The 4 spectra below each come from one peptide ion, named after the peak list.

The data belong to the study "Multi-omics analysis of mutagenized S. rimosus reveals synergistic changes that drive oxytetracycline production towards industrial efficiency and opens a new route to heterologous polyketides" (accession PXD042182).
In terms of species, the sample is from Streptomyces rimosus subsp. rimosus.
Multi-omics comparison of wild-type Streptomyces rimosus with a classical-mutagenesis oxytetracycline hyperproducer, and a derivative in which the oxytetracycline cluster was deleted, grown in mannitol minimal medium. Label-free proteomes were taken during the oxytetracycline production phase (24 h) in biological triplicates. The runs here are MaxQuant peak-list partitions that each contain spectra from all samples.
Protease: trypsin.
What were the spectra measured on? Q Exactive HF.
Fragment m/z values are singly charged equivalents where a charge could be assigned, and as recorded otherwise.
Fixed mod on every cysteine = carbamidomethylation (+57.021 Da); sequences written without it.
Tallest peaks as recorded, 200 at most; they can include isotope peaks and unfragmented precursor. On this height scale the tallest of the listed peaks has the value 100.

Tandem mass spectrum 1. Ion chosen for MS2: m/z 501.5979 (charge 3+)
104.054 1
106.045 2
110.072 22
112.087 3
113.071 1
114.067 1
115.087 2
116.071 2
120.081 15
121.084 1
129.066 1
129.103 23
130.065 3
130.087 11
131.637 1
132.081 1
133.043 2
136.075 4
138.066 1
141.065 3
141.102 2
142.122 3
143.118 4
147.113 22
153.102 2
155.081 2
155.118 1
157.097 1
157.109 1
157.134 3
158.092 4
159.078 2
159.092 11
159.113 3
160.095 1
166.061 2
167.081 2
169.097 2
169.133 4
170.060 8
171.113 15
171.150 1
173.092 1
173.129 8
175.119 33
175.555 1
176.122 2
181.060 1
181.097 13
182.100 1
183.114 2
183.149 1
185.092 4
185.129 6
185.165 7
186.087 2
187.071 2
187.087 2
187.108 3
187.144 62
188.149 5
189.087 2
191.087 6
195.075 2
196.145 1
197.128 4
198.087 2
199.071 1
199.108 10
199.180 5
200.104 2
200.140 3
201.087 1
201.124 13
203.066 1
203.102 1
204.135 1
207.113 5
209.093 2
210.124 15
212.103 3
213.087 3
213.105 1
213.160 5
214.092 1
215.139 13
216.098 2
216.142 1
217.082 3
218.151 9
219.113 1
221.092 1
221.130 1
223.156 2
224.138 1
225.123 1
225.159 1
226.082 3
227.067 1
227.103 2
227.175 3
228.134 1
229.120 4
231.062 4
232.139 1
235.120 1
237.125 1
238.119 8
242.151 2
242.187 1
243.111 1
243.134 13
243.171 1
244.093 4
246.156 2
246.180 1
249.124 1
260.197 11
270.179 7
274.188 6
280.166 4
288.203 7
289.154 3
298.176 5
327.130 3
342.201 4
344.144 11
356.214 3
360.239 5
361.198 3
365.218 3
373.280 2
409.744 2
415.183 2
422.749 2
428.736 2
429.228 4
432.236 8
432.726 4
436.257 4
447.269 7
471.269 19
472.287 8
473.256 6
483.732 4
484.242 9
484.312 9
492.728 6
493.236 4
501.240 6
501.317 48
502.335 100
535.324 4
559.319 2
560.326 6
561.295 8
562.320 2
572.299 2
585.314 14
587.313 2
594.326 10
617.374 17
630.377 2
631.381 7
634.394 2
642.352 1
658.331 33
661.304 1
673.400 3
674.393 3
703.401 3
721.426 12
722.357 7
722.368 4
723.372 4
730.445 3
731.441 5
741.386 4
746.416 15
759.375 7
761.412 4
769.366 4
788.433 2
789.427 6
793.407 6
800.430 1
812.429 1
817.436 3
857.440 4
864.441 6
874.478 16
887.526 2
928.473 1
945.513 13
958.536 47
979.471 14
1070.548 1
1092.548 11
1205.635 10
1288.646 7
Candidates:
1) TIDDLAQEGLSGKR (prob. 0.99)
PTMs: none
Monoisotopic mass: 1501.7736 Da
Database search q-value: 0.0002
Protein match: Phosphoglycerate kinase (pgk, A0ABY3ZB14)
Ion assignments: 112.087 [immonium R-NH3]; 157.109 [y1-H2O]; 158.092 [y1-NH3]; 175.119 [y1]; 176.122 [y1 13C]; 187.144 [a2]; 188.149 [a2 13C]; 197.128 [b2-H2O]; 215.139 [b2]; 216.142 [b2 13C]; 224.138 [y4^2]; 344.144 [internal-IDD]; 360.239 [y3]; 415.183 [internal-DDLA]; 428.736 [y8-H2O^2]; 429.228 [y8-NH3^2]; 447.269 [y4]; 473.256 [y9^2]; 587.313 [y11^2]; 617.374 [y6]; 746.416 [y7]; 874.478 [y8]; 945.513 [y9]; 1288.646 [y12]

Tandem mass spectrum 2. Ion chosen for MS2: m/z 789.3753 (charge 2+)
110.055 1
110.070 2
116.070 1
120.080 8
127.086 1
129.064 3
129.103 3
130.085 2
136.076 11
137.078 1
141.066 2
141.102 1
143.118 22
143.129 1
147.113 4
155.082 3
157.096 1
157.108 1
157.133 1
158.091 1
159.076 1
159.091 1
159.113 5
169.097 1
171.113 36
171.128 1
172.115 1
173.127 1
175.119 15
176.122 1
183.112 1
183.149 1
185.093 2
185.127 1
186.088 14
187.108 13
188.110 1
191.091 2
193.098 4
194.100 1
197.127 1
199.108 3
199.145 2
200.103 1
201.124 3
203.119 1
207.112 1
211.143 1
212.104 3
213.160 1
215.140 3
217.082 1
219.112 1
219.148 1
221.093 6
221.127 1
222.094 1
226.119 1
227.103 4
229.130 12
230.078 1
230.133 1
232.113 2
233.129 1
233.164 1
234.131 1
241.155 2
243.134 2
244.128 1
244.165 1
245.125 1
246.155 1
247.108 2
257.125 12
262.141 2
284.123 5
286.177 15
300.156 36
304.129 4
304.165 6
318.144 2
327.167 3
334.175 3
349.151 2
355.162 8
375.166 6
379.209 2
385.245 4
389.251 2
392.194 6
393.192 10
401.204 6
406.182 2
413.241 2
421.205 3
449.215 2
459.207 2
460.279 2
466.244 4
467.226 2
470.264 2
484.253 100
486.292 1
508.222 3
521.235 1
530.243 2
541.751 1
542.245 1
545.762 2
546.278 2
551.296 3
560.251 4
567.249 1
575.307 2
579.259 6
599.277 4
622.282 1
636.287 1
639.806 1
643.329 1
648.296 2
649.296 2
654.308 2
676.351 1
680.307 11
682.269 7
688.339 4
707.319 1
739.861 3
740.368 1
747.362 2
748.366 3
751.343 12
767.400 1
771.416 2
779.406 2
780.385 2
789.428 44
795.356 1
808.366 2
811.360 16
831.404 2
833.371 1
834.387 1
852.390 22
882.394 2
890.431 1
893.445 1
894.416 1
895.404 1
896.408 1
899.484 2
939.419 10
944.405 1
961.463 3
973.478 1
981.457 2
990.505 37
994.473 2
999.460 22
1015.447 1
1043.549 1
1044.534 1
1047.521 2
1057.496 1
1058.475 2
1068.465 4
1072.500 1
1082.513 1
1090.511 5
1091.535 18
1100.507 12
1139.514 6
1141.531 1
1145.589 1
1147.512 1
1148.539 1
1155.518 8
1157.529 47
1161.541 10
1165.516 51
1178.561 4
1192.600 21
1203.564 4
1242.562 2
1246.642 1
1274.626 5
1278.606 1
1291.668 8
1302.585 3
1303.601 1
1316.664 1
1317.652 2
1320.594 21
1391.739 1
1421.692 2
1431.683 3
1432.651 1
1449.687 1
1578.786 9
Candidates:
1) GIELPEGAPDDPPDR (prob. 0.99)
PTMs: none
Monoisotopic mass: 1576.7369 Da
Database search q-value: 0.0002
Protein match: Beta-phosphoglucomutase (SRIMR7_21565, A0ABY3Z439)
Ion assignments: 143.118 [a2]; 157.108 [y1-H2O]; 158.091 [y1-NH3]; 171.113 [b2]; 172.115 [b2 13C]; 175.119 [y1]; 176.122 [y1 13C]; 226.119 [internal-GAP]; 284.123 [internal-PEG]; 300.156 [b3]; 355.162 [internal-PEGA]; 385.245 [a4]; 406.182 [y7^2]; 413.241 [b4]; 466.244 [y4-H2O]; 467.226 [y4-NH3]; 484.253 [y4]; 599.277 [y5]; 639.806 [y12^2]; 767.400 [b8]; 811.360 [y7]; 882.394 [y8]; 939.419 [y9]; 961.463 [b10-H2O]; 1068.465 [y10]; 1147.512 [y11-H2O]; 1165.516 [y11]; 1278.606 [y12]

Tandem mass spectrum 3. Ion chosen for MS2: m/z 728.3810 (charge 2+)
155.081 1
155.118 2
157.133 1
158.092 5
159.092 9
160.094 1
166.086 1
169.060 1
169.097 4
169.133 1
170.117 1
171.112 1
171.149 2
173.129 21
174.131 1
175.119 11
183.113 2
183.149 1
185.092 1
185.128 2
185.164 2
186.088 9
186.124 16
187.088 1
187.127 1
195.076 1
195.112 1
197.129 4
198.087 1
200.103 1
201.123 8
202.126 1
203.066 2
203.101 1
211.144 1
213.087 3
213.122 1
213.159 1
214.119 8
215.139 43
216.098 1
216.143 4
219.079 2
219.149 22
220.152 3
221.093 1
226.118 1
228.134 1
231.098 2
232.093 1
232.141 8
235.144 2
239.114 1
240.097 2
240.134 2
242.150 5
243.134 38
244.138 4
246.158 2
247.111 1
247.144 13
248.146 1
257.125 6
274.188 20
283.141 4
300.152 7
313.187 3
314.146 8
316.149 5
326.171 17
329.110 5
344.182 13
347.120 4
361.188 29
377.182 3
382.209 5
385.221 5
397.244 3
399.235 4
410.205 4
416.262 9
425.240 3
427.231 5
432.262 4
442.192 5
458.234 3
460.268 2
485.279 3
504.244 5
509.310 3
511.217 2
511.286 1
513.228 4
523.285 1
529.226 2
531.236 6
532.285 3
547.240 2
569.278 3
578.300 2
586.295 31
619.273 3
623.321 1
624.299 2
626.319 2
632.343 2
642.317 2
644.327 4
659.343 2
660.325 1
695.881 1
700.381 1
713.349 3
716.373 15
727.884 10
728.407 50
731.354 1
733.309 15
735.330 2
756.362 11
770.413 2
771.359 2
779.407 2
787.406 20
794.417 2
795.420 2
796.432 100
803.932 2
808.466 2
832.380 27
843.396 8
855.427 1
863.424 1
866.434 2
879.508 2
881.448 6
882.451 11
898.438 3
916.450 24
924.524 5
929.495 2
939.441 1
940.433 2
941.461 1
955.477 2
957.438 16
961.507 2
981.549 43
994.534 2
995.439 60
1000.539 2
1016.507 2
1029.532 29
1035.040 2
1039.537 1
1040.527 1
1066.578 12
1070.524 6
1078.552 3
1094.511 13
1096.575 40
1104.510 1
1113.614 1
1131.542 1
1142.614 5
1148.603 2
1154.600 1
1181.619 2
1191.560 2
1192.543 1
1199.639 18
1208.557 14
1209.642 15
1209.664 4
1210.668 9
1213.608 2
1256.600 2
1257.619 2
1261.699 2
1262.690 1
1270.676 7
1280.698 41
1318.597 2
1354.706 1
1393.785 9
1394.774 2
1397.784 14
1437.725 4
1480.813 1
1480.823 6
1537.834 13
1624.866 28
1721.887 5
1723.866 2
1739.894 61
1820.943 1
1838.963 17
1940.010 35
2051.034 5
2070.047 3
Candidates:
1) NAAGLLEAGQDGIAR (prob. 0.90)
PTMs: none
Monoisotopic mass: 1454.7478 Da
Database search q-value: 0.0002
Protein match: Succinate-semialdehyde dehydrogenase (NADP(+)) 1 (gabD1, A0ABY3YVQ3)
Ion assignments: 158.092 [a2]; 169.060 [b2-NH3]; 175.119 [y1]; 186.088 [b2]; 239.114 [b3-H2O]; 240.097 [b3-NH3]; 246.158 [y2]; 257.125 [b3]; 314.146 [b4]; 399.235 [y4-NH3]; 410.205 [b5-NH3]; 416.262 [y4]; 427.231 [b5]; 523.285 [b6-NH3]; 642.317 [y6-NH3]; 659.343 [y6]; 716.373 [y7]; 779.407 [b9-H2O]; 787.406 [y8]; 898.438 [y9-H2O]; 916.450 [y9]; 1029.532 [y10]; 1142.614 [y11]; 1181.619 [y12-H2O]; 1199.639 [y12]; 1270.676 [y13]

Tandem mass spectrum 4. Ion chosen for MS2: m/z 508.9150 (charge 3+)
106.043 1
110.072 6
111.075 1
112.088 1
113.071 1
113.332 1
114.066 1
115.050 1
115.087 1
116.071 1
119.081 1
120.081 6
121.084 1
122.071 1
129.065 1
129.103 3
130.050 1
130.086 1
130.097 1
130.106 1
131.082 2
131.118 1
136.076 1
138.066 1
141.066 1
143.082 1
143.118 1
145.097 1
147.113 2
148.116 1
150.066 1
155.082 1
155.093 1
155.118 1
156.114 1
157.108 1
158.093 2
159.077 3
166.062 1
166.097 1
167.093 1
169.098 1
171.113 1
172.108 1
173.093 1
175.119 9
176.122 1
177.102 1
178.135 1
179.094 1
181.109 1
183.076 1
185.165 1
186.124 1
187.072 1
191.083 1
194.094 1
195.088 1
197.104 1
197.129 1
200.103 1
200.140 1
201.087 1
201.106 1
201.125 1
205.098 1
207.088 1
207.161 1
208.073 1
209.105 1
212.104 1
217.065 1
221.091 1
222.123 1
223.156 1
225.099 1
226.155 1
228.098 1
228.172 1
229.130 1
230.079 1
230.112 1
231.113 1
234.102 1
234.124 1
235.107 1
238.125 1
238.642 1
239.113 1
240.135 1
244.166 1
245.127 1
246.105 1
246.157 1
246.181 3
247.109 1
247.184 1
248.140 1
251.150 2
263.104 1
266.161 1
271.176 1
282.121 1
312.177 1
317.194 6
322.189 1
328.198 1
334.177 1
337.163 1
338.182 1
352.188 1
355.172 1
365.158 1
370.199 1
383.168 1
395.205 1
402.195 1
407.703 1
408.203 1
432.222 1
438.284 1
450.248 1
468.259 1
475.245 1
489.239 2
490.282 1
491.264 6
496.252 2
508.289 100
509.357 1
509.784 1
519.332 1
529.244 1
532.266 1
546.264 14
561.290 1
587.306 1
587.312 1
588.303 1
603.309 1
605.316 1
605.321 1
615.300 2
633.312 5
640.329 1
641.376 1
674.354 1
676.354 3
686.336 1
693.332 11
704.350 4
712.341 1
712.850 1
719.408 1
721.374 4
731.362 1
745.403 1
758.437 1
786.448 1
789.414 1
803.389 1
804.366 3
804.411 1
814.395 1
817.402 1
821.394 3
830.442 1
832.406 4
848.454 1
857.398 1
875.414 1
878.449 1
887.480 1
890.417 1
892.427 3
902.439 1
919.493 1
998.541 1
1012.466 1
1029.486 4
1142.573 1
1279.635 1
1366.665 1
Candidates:
1) TGSHLHAQFGGDAAR (prob. 0.99)
PTMs: none
Monoisotopic mass: 1523.7229 Da
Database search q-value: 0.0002
Protein match: Fatty acyl-CoA reductase (acr2, A0ABY3YXS5)
Ion assignments: 110.072 [immonium H]; 111.075 [immonium H 13C]; 112.088 [immonium R-NH3]; 115.050 [internal-GG]; 115.087 [internal-AA-CO]; 120.081 [immonium F]; 121.084 [immonium F 13C]; 131.082 [a2]; 141.066 [b2-H2O]; 143.082 [internal-AA]; 157.108 [y1-H2O]; 158.093 [y1-NH3]; 159.077 [b2]; 172.108 [internal-AQ-CO]; 175.119 [y1]; 176.122 [y1 13C]; 177.102 [internal-FG-CO]; 181.109 [internal-HA-CO]; 187.072 [internal-DA]; 197.104 [internal-SH-CO]; 200.103 [internal-AQ]; 201.106 [internal-AQ 13C]; 205.098 [internal-FG]; 207.088 [internal-SH-H2O]; 209.105 [internal-HA]; 223.156 [internal-HL-CO]; 225.099 [internal-SH]; 228.098 [b3-H2O]; 229.130 [y2-NH3]; 230.079 [internal-GGD]; 245.127 [y5^2]; 246.157 [y2]; 251.150 [internal-HL]; 282.121 [internal-GSH]; 317.194 [y3]; 322.189 [internal-LHA]; 337.163 [internal-HAQ]; 338.182 [internal-SHL]; 355.172 [a4]; 365.158 [b4-H2O]; 383.168 [b4]; 395.205 [internal-GSHL]; 402.195 [y8-H2O^2]; 407.703 [b8-H2O^2]; 408.203 [b8-H2O^2 13C]; 432.222 [y4]; 450.248 [internal-LHAQ]; 468.259 [a5]; 475.245 [internal-SHLH]; 489.239 [y5]; 496.252 [b5]; 529.244 [y6-NH3]; 546.264 [y6]; 605.316 [a6]; 615.300 [b6-H2O]; 633.312 [b6]; 676.354 [a7]; 686.336 [b7-H2O]; 693.332 [y7]; 704.350 [b7]; 712.341 [y14^2]; 803.389 [y8-H2O]; 804.366 [y8-NH3]; 804.411 [a8]; 814.395 [b8-H2O]; 821.394 [y8]; 832.406 [b8]; 892.427 [y9]; 1012.466 [y10-NH3]; 1029.486 [y10]; 1142.573 [y11]; 1279.635 [y12]; 1366.665 [y13]